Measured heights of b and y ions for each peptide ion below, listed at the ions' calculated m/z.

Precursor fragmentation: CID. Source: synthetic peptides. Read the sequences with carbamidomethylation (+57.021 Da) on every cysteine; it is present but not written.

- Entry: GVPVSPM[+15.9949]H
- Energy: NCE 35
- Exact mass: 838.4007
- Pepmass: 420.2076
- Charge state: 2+
MZ	norm. int.	Annotation
156.08	1	y1+
157.10	1	b2+
244.10	1	y4++
254.15	1	b3+
293.64	1	y5++
303.11	1	y2+
342.16	100	y6++
353.22	1	b4+
391.70	1	y7++
400.16	4	y3+
440.25	4	b5+
487.20	2	y4+
537.30	1	b6+
586.27	1	y5+
683.32	6	y6+
684.34	3	b7+

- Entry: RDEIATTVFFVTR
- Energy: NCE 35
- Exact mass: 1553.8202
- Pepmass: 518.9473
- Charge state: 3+
MZ	norm. int.	Annotation
175.12	5	y1+
188.12	1	y3++
201.09	1	b3++
261.66	2	y4++
272.14	1	b2+
276.17	15	y2+
293.15	1	b5++
335.19	26	y5++
343.68	2	b6++
375.24	24	y3+
384.72	5	y6++
394.20	4	b7++
401.18	3	b3+
435.25	53	y7++
443.74	41	b8++
485.77	6	y8++
514.26	1	b4+
517.27	1	b9++
521.29	1	y9++
522.30	4	y4+
577.83	1	y10++
585.30	5	b5+
590.80	14	b10++
640.34	27	b11++
642.35	1	y11++
669.37	100	y5+
686.35	4	b6+
690.86	17	b12++
699.87	1	y12++
768.44	7	y6+
787.39	10	b7+
869.49	3	y7+
886.46	20	b8+
970.54	1	y8+
1033.53	2	b9+
1041.57	1	y9+
1154.66	1	y10+
1180.60	1	b10+

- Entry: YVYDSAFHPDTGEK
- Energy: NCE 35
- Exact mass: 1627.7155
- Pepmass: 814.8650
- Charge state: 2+
MZ	norm. int.	Annotation
263.14	8	b2+
276.16	1	y2+
333.18	4	y3+
392.19	1	y7++
426.20	3	b3+
434.22	43	y4+
492.22	1	b8++
501.24	2	y9++
541.23	8	b4+
544.75	13	y10++
549.25	7	y5+
598.26	1	b10++
602.27	7	y11++
628.26	8	b5+
646.30	100	y6+
683.80	50	y12++
699.30	6	b6+
733.33	10	y13++
783.36	49	y7+
846.37	8	b7+
930.43	35	y8+
983.43	62	b8+
1001.47	17	y9+
1080.48	2	b9+
1088.50	29	y10+
1195.51	32	b10+
1203.53	16	y11+
1296.55	2	b11+
1353.57	1	b12+
1366.59	20	y12+
1465.66	1	y13+
1482.62	8	b13+

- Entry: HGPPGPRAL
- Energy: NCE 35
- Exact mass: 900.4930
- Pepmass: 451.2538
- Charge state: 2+
MZ	norm. int.	Annotation
132.10	1	y1+
195.09	54	b2+
195.10	54	b4++
203.14	1	y2+
257.16	1	y5++
272.14	1	b6++
292.14	1	b3+
305.69	8	y6++
350.19	6	b7++
354.21	96	y7++
359.24	2	y3+
382.72	10	y8++
385.71	6	b8++
389.19	2	b4+
446.21	1	b5+
456.29	2	y4+
513.31	6	y5+
543.27	2	b6+
610.37	27	y6+
699.37	1	b7+
707.42	100	y7+
764.44	46	y8+
770.41	2	b8+

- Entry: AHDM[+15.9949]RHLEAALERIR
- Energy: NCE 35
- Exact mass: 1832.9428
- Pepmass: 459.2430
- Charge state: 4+
MZ	norm. int.	Annotation
175.12	17	y1+
209.10	93	b2+
222.66	32	y3++
229.48	1	y5+++
236.09	1	b4++
253.16	15	y6+++
255.45	2	b6+++
287.18	3	y4++
288.20	11	y2+
293.14	1	b7+++
314.14	9	b5++
324.13	100	b3+
336.16	2	b8+++
343.72	7	y5++
357.55	8	y9+++
379.24	5	y6++
382.67	19	b6++
383.51	11	b10+++
403.24	43	y10+++
421.21	14	b11+++
439.21	85	b7++
464.22	3	b12+++
479.28	50	y8++
503.73	19	b8++
516.26	62	b13+++
535.82	86	y9++
539.25	19	b9++
573.35	8	y4+
574.77	29	b10++
588.31	39	y14+++
604.35	31	y10++
627.27	5	b5+
631.31	10	b11++
682.40	1	y11++
686.43	3	y5+
695.83	9	b12++
755.92	1	y12++
757.47	2	y6+
764.33	5	b6+
773.88	2	b13++
828.51	2	y7+
830.42	1	b14++
877.41	1	b7+
957.55	1	y8+
1070.63	1	y9+
1077.49	1	b9+

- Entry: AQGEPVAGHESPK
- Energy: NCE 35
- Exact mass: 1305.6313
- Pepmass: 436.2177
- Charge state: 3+
MZ	norm. int.	Annotation
147.11	1	y1+
166.10	2	y3++
200.10	9	b2+
230.62	1	y4++
244.17	1	y2+
257.12	1	b3+
299.15	1	y5++
327.66	1	y6++
331.20	1	y3+
363.18	1	y7++
386.17	1	b4+
412.72	6	y8++
424.21	1	b9++
460.24	1	y4+
461.24	14	y9++
483.22	1	b5+
488.73	1	b10++
525.76	1	y10++
532.24	1	b11++
554.28	100	y11++
580.77	1	b12++
582.29	1	b6+
597.30	1	y5+
618.30	1	y12++
653.33	1	b7+
654.32	1	y6+
710.35	1	b8+
725.36	1	y7+
824.43	1	y8+
921.48	1	y9+
1063.48	1	b11+

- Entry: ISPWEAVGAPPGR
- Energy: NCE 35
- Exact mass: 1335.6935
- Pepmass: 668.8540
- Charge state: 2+
MZ	norm. int.	Annotation
201.12	1	b2+
232.14	1	y2+
298.18	1	b3+
327.19	1	y7++
329.19	2	y3+
426.25	100	y4+
427.23	15	y9++
484.26	2	b4+
497.28	10	y5+
520.27	1	y10++
554.30	27	y6+
568.80	79	y11++
612.31	3	y12++
613.30	4	b5+
653.37	5	y7+
684.34	3	b6+
724.41	6	y8+
783.40	17	b7+
840.43	7	b8+
853.45	3	y9+
911.46	71	b9+
1008.51	1	b10+
1039.53	1	y10+
1105.57	1	b11+
1136.58	2	y11+
1162.59	1	b12+
1223.62	1	y12+

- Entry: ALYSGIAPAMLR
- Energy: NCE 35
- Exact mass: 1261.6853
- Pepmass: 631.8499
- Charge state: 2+
MZ	norm. int.	Annotation
185.13	2	b2+
288.20	6	y2+
348.19	7	b3+
386.23	4	y7++
419.24	4	y3+
435.22	11	b4+
458.26	4	y9++
490.28	3	y4+
492.25	12	b5+
539.79	32	y10++
587.33	100	y5+
596.33	6	y11++
605.33	55	b6+
658.37	89	y6+
676.37	46	b7+
771.45	28	y7+
773.42	2	b8+
828.48	32	y8+
844.46	3	b9+
915.51	30	y9+
975.50	4	b10+
1078.57	10	y10+
1088.58	5	b11+

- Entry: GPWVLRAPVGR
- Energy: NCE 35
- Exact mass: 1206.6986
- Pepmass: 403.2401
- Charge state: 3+
MZ	norm. int.	Annotation
155.08	5	b2+
166.11	1	y3++
175.12	1	y1+
214.63	4	y4++
232.14	1	y2+
250.15	1	y5++
328.20	7	y6++
331.21	1	y3+
341.16	14	b3+
355.21	7	b6++
384.75	52	y7++
390.73	5	b7++
428.26	8	y4+
434.28	52	y8++
439.26	1	b8++
440.23	5	b4+
488.79	1	b9++
499.30	5	y5+
517.30	1	b10++
527.32	100	y9++
553.31	2	b5+
575.85	1	y10++
655.40	1	y6+
709.41	1	b6+
780.45	1	b7+

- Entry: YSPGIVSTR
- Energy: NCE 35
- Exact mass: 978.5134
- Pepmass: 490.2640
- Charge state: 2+
MZ	norm. int.	Annotation
175.12	10	y1+
231.64	1	y4++
251.10	38	b2+
276.17	3	y2+
288.18	1	y5++
348.16	11	b3+
363.20	4	y3+
405.18	1	b4+
408.73	2	y8++
462.27	14	y4+
518.26	7	b5+
575.35	2	y5+
617.33	2	b6+
632.37	3	y6+
704.36	1	b7+
729.43	100	y7+
805.41	9	b8+
816.46	15	y8+

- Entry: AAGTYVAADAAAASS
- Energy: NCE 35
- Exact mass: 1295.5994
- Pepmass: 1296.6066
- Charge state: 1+
MZ	norm. int.	Annotation
464.21	1	b5+
477.23	1	y6+
563.28	3	b6+
592.26	1	y7+
634.32	5	b7+
663.29	2	y8+
705.36	7	b8+
734.33	4	y9+
820.38	15	b9+
833.40	1	y10+
891.42	24	b10+
962.46	54	b11+
996.46	2	y11+
1033.49	74	b12+
1097.51	1	y12+
1104.53	100	b13+
1154.53	3	y13+
1191.56	67	b14+
1225.57	1	y14+

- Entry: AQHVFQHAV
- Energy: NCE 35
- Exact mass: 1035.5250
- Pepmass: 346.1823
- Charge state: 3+
MZ	norm. int.	Annotation
118.09	13	y1+
169.08	1	b3++
189.12	21	y2+
200.10	11	b2+
227.62	2	y4++
292.15	20	b5++
301.16	16	y5++
326.18	9	y3+
337.16	33	b3+
350.69	6	y6++
356.18	1	b6++
419.22	100	y7++
424.71	81	b7++
436.23	24	b4+
454.24	40	y4+
460.23	98	b8++
483.25	85	y8++
583.30	3	b5+
601.31	29	y5+
700.38	6	y6+
711.36	4	b6+
837.44	1	y7+